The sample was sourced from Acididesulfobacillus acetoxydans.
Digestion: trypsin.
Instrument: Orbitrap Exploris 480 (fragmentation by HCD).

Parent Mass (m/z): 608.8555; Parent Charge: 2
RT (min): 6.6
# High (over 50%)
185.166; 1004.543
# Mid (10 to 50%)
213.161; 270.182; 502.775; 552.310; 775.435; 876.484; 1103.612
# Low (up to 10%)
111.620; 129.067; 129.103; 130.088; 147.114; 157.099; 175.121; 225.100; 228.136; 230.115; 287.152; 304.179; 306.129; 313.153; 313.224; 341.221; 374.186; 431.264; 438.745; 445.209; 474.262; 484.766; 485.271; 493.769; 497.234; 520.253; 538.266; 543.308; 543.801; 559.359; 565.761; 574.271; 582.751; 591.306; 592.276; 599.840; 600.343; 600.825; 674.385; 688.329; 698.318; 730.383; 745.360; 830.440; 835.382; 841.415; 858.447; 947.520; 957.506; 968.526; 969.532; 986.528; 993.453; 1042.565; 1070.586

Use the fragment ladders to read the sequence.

The uncharged mass of the precursor at m/z 608.8555 (2+) is 1215.696 Da.

y series, read from the C-terminus, beginning at water plus a proton (19.018):
y1 147.114: +128.096 = K
y(n) 431.264: +284.150 = a gap that fits Q + R (order open)
y(n) 559.359: +128.095 = K
y(n) 674.385: +115.026 = D
y(n) 775.435: +101.050 = T
y(n) 876.484: +101.049 = T
y(n) 947.520: +71.036 = A
y(n) 1004.543: +57.023 = G
y(n) 1103.612: +99.069 = V
Between the last y ion and the whole peptide (MH+): 113.09 = L/I

b fragments, read from the N-terminus, starting with one proton (1.007):
b2 213.161: +212.154 = a gap that fits L/I + V (order open)
b3 270.182: +57.021 = G
b4 341.221: +71.039 = A
b(n) 957.506: +616.285 = unidentified residues
b(n) 1070.586: +113.080 = L/I
From the last b ion to the whole peptide (MH+, less water): 128.11 = K

From b 957.506, y 431.264 and the neutral mass: 171.06 = a gap that fits G + N (order open)

Combined: LVGATTDK[171.06]LK. These steps give only the mass of each gap. Read L as L or I.

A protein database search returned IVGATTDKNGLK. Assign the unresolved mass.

171.06 Da is NG, whose residues add up to 171.064.
Whole peptide: calculated 1215.682 Da, measured 1215.696.

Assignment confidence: confident
Ions assigned: {"int. GA": 129.067, "y1-18": 129.103, "y1-17": 130.088, "y1": 147.114, "int. VG": 157.099, "a2": 185.166, "b2": 213.161, "int. VGA": 228.136, "int. GAT": 230.115, "b3": 270.182, "a4": 313.224, "b4": 341.221, "y4": 431.264, "y8^2+": 438.745, "y9^2+": 474.262, "y10-18^2+": 493.769, "y10^2+": 502.775, "y11-17^2+": 543.801, "y11^2+": 552.310, "y5": 559.359, "precursor-17^2+": 600.343, "y6": 674.385, "y7": 775.435, "y8": 876.484, "y9": 947.520, "b10": 957.506, "y10-18": 986.528, "y10": 1004.543, "b11": 1070.586, "y11": 1103.612}